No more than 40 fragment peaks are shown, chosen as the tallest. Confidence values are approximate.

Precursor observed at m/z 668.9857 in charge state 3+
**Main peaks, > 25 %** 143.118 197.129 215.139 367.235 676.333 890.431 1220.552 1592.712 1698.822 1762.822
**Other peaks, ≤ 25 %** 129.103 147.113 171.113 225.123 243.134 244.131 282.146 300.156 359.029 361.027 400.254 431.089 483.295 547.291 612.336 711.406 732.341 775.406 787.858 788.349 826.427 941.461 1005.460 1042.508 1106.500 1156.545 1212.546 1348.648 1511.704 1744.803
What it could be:
#1 EIGIEDKNTDDVEM[Oxidation]GPVK - confident, 99%
Elemental formula: C83H137N21O34S; Calculated monoisotopic mass: 2003.9358 Da; Precursor mass error: -0.2 ppm; Matched intensity: 90%; Bonds covered: 14 of 17; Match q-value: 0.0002; Protein match: RNA cytidine acetyltransferase (LOC113500035, A0A7E5W744); Location: 876-893; Neutral mass: 2003.935 Da; Order not fixed by the main ion series: E1-I2, G15-V17
Assigned peaks: 147.113 (y1+), 400.254 (y4+), 547.291 (y5+), 676.333 (y6+), 775.406 (y7+), 890.431 (y8+), 1005.460 (y9+), 1106.500 (y10+), 1220.552 (y11+), 1348.648 (y12+), 732.341 (y13++), 1592.712 (y14+), 1762.822 (y16+), 243.134 (b2+), 300.156 (b3+), 129.103 (y1-H2O+), 483.295 (y5-CH4SO+), 612.336 (y6-CH4SO+), 711.406 (y7-CH4SO+), 826.427 (y8-CH4SO+), 941.461 (y9-CH4SO+), 1042.508 (y10-CH4SO+), 1156.545 (y11-CH4SO+), 787.858 (y14-H2O++), 788.349 (y14-NH3++), 1698.822 (y16-CH4SO+), 1744.803 (y16-H2O+), 225.123 (b2-H2O+), 282.146 (b3-H2O+), 1212.546 (b11-H2O+), 215.139 (a2+), 143.118 (internal IG-CO), 171.113 (internal IG), 197.129 (internal PV), 244.131 (internal DK)

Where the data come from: The study covers Spodoptera frugiperda and Trichoplusia ni. The sample: strain: High Five; material: cells; extract: tryptic peptides, high pH reversed-phase prefractionated; method: MaxQuant Andromeda peak list, HCD FTMS. The digesting enzyme was trypsin. Charge deconvolution was applied to those fragments whose charge was readable.